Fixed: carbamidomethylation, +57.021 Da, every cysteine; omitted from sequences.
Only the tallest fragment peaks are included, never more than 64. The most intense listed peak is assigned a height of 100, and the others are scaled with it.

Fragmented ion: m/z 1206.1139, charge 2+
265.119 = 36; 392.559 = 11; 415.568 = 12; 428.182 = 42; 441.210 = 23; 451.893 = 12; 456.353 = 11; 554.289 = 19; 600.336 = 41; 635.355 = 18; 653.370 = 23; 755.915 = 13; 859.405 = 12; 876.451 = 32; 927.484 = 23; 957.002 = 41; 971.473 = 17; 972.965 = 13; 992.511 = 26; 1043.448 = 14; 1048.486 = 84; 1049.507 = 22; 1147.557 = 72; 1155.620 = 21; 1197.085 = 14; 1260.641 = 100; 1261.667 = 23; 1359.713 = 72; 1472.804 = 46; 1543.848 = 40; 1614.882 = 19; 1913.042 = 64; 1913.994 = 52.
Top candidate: TYYAPSNAALVIVGDFEPEQVK
Confidence in the match: 0.99
Alternative assignments: -
Mass error: +3.2 ppm | Matched intensity: 66% | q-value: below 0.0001 | Protein match: Peptidase M16 (BHS09_08035, A0AAE6FXH7) | Organism: Myxococcus xanthus
Peak labels:
mz,ion
600.336,y5
876.451,y7 +FE
1048.486,y9 +GD
1147.557,y10 +V
1260.641,y11 +I
1359.713,y12 +V
1472.804,y13 +L
1543.848,y14 +A
1614.882,y15 +A
957.002,y18++ +PSN
992.511,y19++ +A
265.119,b2 +TY
428.182,b3 +Y
859.405,y7-NH3
1197.085,prec-H2O++
441.210,internal PSNAA

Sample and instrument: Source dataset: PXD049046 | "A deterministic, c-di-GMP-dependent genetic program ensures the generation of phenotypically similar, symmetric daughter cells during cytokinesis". Sample source (organism): Myxococcus xanthus. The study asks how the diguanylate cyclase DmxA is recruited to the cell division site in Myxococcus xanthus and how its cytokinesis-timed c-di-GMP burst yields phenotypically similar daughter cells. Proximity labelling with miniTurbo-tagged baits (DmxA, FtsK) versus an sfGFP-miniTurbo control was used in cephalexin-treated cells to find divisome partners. The sample: material: cells; treatment: biotin 100 µM and cephalexin 35 µg/ml; time: 4 h; medium: 1% CTT liquid medium; extract: streptavidin enrichment of biotinylated proteins, on-bead tryptic digest. The protease here was trypsin. Peptides were fragmented with HCD and the spectra were recorded on Orbitrap Exploris 480.